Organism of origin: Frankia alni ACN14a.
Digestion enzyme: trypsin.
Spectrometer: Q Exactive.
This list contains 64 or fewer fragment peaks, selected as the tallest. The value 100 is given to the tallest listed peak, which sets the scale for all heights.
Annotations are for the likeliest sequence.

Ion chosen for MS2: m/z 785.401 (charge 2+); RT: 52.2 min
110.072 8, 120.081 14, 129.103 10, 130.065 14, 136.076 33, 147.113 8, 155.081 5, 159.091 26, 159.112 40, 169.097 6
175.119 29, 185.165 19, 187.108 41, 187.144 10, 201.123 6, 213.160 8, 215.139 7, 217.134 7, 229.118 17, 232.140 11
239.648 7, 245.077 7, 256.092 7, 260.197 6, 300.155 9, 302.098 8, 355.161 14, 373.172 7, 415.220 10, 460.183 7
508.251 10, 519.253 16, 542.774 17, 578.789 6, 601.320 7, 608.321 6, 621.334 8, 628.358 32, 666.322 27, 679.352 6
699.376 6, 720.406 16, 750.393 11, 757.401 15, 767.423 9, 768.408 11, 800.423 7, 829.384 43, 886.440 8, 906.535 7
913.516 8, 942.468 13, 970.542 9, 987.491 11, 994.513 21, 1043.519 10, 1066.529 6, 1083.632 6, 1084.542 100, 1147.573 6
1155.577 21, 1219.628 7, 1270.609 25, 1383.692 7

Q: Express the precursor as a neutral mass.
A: 1568.787 Da, from (m/z − 1.00728) × 2.

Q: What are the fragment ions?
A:
175.119 → y1 +R
628.358 → y5
757.401 → y6 +E
886.440 → y7 +E
987.491 → y8 +T
1084.542 → y9 +P
542.774 → y9 2+
1155.577 → y10 +A
1270.609 → y11 +D
1383.692 → y12 +I
187.108 → b2 +SV
415.220 → b4 +ID
1066.529 → y9-H2O
169.097 → b2-H2O
159.112 → a2
185.165 → internal VI-CO
201.123 → internal ID-CO
213.160 → internal VI
229.118 → internal ID
300.155 → internal IDA
159.091 → immonium W

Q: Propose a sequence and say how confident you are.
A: SVIDAPTEEPWGLR
Confidence: firm

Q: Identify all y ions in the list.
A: y1, y5, y6, y7, y8, y9, y10, y11 and y12.

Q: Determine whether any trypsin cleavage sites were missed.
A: Zero missed sites.

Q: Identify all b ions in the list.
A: b2 and b4.